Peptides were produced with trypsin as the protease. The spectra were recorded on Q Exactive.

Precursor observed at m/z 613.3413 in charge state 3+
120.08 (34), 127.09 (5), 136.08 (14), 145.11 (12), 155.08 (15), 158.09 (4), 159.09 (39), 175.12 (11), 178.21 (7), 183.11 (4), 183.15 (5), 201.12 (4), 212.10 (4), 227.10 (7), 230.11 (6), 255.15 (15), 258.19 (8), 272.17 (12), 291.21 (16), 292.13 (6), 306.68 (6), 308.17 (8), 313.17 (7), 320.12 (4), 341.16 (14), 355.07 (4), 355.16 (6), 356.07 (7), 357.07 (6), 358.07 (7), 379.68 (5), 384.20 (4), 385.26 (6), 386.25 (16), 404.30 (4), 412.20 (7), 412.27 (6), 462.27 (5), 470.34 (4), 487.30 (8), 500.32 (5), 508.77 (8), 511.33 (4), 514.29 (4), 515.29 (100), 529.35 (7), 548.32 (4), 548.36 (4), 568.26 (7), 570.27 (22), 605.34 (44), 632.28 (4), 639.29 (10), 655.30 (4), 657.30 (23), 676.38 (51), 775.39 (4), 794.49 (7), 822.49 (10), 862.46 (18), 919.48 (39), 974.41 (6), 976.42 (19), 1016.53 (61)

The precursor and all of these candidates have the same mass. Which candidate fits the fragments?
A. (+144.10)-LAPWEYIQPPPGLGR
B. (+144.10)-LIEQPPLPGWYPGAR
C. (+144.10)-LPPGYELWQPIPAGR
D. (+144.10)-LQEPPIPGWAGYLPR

(+144.10)-LQEPPIPGWAGYLPR, listed as D.

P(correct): 99%
Assigned peaks: y1 175.12, y2 272.17, y3 385.26, y4 548.32, y5 605.34, y6 676.38, y7 862.46, y8 919.48, y9 1016.53, y9²⁺ 508.77, b1 258.19, b2 386.25, b3 515.29, b6 822.49, y1-NH3 158.09, y2-NH3 255.15, a3 487.30, a6 794.49, internal PG-CO 127.09, internal PG 155.08, internal EP 227.10, internal AGY 292.13, internal PGW 341.16, internal QEP 355.16, internal PGWA 412.20, internal PPIPG 462.27, internal PGWAGY 632.28, Y immonium 136.08, W immonium 159.09, cleaved tag 145.11